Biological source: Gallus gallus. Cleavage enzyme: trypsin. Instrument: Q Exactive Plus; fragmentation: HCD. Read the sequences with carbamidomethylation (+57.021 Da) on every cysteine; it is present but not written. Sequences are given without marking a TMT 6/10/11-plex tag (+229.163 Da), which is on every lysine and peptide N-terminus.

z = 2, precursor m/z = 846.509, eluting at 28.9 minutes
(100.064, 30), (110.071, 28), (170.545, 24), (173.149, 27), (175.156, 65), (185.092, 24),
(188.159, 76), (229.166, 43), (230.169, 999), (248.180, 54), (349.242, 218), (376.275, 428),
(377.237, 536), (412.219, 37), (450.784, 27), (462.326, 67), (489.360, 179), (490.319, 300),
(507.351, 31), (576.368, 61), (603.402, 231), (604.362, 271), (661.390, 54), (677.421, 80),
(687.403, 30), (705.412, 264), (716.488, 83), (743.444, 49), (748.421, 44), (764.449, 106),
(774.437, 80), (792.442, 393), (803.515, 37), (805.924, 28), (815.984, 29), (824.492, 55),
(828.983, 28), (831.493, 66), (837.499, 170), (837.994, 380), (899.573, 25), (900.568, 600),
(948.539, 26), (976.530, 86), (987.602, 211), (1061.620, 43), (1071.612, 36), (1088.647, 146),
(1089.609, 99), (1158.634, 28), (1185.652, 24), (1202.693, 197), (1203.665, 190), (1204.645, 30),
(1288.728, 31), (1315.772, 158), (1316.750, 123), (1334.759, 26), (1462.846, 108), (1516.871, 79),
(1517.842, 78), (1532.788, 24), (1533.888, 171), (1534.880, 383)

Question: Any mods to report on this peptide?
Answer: None.

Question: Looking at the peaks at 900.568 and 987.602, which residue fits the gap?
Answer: Observed 87.034, residue mass 87.032, matched to serine (S).

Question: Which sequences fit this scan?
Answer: {"FLNTSPSLNLK": "secure, 99%"}

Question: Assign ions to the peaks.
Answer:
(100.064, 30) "unassigned", (110.071, 28) "unassigned", (170.545, 24) "unassigned", (173.149, 27) "unassigned", (175.156, 65) "unassigned", (185.092, 24) "int SP",
(188.159, 76) "unassigned", (229.166, 43) "unassigned", (230.169, 999) "cleaved tag", (248.180, 54) "unassigned", (349.242, 218) "a1", (376.275, 428) "y1",
(377.237, 536) "b1", (412.219, 37) "int PSLN", (450.784, 27) "y6^2", (462.326, 67) "a2", (489.360, 179) "y2", (490.319, 300) "b2",
(507.351, 31) "unassigned", (576.368, 61) "a3", (603.402, 231) "y3", (604.362, 271) "b3", (661.390, 54) "unassigned", (677.421, 80) "a4",
(687.403, 30) "b4-H2O", (705.412, 264) "b4", (716.488, 83) "y4", (743.444, 49) "unassigned", (748.421, 44) "unassigned", (764.449, 106) "a5",
(774.437, 80) "b5-H2O", (792.442, 393) "b5", (803.515, 37) "y5", (805.924, 28) "unassigned", (815.984, 29) "unassigned", (824.492, 55) "unassigned",
(828.983, 28) "unassigned", (831.493, 66) "unassigned", (837.499, 170) "prec-H2O^2", (837.994, 380) "prec-NH3^2", (899.573, 25) "unassigned", (900.568, 600) "y6",
(948.539, 26) "a7", (976.530, 86) "b7", (987.602, 211) "y7", (1061.620, 43) "a8", (1071.612, 36) "b8-H2O", (1088.647, 146) "y8",
(1089.609, 99) "b8", (1158.634, 28) "unassigned", (1185.652, 24) "b9-H2O", (1202.693, 197) "y9", (1203.665, 190) "b9", (1204.645, 30) "unassigned",
(1288.728, 31) "unassigned", (1315.772, 158) "y10", (1316.750, 123) "b10", (1334.759, 26) "unassigned", (1462.846, 108) "unassigned", (1516.871, 79) "unassigned",
(1517.842, 78) "unassigned", (1532.788, 24) "unassigned", (1533.888, 171) "unassigned", (1534.880, 383) "unassigned"